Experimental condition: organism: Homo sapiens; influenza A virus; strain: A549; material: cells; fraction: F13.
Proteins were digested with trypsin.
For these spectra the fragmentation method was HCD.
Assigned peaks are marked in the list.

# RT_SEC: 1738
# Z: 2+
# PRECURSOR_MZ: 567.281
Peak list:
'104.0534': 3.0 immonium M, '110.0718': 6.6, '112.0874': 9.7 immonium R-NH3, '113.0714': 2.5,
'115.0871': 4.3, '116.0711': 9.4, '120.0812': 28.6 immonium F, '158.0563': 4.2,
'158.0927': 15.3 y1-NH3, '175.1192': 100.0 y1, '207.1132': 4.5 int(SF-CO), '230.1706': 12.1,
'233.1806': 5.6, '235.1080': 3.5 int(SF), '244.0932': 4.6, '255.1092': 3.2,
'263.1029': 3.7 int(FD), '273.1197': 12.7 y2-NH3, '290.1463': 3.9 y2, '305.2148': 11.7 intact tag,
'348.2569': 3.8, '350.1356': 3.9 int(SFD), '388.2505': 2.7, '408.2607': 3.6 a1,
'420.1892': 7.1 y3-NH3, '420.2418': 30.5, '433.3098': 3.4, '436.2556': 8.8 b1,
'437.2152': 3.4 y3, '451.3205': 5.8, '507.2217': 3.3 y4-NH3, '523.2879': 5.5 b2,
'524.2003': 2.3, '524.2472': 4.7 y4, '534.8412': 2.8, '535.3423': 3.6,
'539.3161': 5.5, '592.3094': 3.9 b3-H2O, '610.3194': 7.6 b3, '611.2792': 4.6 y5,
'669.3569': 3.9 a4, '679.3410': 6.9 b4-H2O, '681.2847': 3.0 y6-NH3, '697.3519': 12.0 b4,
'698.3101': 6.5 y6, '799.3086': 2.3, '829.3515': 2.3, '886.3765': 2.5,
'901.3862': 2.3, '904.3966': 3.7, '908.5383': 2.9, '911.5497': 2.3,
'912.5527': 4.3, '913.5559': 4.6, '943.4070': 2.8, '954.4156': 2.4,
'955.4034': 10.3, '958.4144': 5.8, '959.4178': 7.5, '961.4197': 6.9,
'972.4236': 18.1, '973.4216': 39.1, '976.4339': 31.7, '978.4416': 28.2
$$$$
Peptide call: [+304.2071]-MSSSFDR
Match probability: 99%
Chemical formula: C41[13C]7H77N11[15N]2O16S; Calculated monoisotopic mass: 1132.5507 Da; Taxon: Homo sapiens; Measured neutral mass: 1132.547 Da; Order taken from the database: none